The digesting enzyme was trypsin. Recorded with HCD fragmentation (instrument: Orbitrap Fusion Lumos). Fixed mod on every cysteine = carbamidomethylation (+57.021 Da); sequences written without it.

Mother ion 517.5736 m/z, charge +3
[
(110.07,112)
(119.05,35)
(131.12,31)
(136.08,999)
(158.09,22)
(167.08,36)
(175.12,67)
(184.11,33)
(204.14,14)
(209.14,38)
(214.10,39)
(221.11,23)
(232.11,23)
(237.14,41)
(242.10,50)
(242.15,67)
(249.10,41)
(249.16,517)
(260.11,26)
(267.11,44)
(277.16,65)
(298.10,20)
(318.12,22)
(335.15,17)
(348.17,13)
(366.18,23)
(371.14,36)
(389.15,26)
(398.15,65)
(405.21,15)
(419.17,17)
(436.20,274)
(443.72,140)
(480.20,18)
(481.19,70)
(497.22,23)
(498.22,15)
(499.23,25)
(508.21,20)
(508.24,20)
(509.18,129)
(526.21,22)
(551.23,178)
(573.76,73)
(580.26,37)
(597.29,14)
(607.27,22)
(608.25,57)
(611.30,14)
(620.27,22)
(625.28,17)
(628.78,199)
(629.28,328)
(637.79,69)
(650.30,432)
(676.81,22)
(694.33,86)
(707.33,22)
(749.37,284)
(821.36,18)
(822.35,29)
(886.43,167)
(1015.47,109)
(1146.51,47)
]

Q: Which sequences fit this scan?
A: YLQMEHVVDTCR [99%]

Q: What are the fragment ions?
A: y1+ (175.12); y2+ (335.15); y3+ (436.20); y4+ (551.23); y5+ (650.30); y6+ (749.37); y7+ (886.43); y7++ (443.72); y8+ (1015.47); y8++ (508.24); y9+ (1146.51); y9++ (573.76); y10++ (637.79); y11++ (694.33); b2+ (277.16); b3+ (405.21); y1-NH3+ (158.09); y2-NH3+ (318.12); y3-NH3+ (419.17); y4-H2O++ (267.11); y6-H2O++ (366.18); y8-H2O++ (499.23); y10-H2O++ (628.78); y10-NH3++ (629.28); a2+ (249.16); internal HV-CO (209.14); internal QM-CO (232.11); internal HV (237.14); internal LQ (242.15); internal QM (260.11); internal QME-H2O (371.14); internal QME (389.15); internal MEH (398.15); internal MEHV (497.22); internal QMEH (526.21); immonium H (110.07); immonium Y (136.08)

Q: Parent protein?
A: B-cell lymphoma 6 protein (BCL6, P41182), residues 111 to 122.

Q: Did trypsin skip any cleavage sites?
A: There are none.

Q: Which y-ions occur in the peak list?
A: y1, y2, y3, y4, y5, y6, y7, y8, y9, y10 and y11.

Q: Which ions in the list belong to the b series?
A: b2 and b3.